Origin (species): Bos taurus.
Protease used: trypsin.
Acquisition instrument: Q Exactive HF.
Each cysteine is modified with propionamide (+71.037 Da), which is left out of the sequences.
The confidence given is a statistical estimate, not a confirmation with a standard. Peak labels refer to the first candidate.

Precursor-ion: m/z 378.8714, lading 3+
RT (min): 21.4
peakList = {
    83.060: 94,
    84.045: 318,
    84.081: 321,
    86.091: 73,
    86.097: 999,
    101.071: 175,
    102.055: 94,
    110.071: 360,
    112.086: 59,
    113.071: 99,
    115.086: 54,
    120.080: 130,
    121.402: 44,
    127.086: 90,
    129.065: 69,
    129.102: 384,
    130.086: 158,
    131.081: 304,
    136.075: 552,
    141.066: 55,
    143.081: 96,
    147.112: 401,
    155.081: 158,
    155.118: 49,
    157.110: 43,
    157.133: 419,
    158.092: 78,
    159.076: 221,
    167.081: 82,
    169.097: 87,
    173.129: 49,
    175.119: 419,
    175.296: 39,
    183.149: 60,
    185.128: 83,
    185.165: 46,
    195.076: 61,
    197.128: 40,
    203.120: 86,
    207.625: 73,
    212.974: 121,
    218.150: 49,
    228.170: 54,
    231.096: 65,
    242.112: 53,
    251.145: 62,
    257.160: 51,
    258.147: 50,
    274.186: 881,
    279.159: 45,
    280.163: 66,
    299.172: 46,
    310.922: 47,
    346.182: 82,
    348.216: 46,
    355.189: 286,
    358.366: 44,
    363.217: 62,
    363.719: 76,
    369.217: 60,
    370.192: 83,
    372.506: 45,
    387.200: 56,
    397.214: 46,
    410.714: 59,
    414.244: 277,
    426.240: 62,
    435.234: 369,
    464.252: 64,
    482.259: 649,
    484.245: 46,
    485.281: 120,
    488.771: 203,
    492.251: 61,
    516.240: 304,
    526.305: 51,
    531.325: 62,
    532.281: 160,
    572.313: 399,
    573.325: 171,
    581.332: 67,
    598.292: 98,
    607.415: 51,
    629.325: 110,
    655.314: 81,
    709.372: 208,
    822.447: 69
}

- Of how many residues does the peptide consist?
  Residue count: 12.

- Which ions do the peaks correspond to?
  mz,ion
175.119,y1
414.244,y4
207.625,y4++
485.281,y5
572.313,y6
709.372,y7
355.189,y7++
822.447,y8
488.771,y10++
532.281,y11++
159.076,b2
158.092,y1-NH3
397.214,y4-NH3
346.182,y7-H2O++
141.066,b2-H2O
131.081,a2
242.112,int SGP
435.234,int PLHS
86.097,immonium L/I
110.071,immonium H
112.086,immonium R-NH3

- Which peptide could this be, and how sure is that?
  ASGPLHSAPAAR, 99%

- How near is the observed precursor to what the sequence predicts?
  Computed m/z 378.8720, giving -1.6 ppm error.